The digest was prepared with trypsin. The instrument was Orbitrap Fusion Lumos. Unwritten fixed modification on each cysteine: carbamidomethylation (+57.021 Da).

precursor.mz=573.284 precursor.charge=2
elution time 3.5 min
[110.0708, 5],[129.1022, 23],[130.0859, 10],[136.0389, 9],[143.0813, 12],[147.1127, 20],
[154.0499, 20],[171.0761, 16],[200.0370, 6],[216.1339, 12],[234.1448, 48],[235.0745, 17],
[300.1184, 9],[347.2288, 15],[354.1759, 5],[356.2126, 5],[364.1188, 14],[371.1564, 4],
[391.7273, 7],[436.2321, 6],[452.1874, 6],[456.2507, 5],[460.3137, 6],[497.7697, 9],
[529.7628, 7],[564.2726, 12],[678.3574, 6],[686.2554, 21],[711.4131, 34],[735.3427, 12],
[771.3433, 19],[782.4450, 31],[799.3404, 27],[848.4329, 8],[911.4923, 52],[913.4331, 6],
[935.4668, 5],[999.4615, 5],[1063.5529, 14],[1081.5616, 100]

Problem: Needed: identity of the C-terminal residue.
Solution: Lysine, i.e. K.

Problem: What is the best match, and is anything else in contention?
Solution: {"SM[+15.9949]EAHNILSK": "99%"}

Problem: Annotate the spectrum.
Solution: 110.0708: immonium H | 129.1022: y(1)-18 | 130.0859: y(1)-17 | 147.1127: y(1) | 171.0761: b(2)-64 | 216.1339: y(2)-18 | 234.1448: y(2) | 235.0745: b(2) | 300.1184: b(3)-64 | 347.2288: y(3) | 356.2126: y(6)^2 | 364.1188: b(3) | 371.1564: b(4)-64 | 391.7273: y(7)^2 | 436.2321: int(AHNI) | 452.1874: int(EAHN) | 456.2507: y(8)^2 | 460.3137: y(4) | 497.7697: y(9)-64^2 | 529.7628: y(9)^2 | 564.2726: precursor-18^2 | 686.2554: b(6) | 711.4131: y(6) | 735.3427: b(7)-64 | 771.3433: a(7) | 782.4450: y(7) | 799.3404: b(7) | 911.4923: y(8) | 999.4615: b(9)

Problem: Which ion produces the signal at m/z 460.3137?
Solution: The ion at m/z 460.3137 is y(4), corresponding to the last 4 residues (ILSK), charge 1+.

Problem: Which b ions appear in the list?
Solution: b2, b3, b6, b7 and b9.

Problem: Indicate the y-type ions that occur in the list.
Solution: y1, y2, y3, y4, y6, y7, y8 and y9.

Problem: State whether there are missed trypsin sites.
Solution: No, none.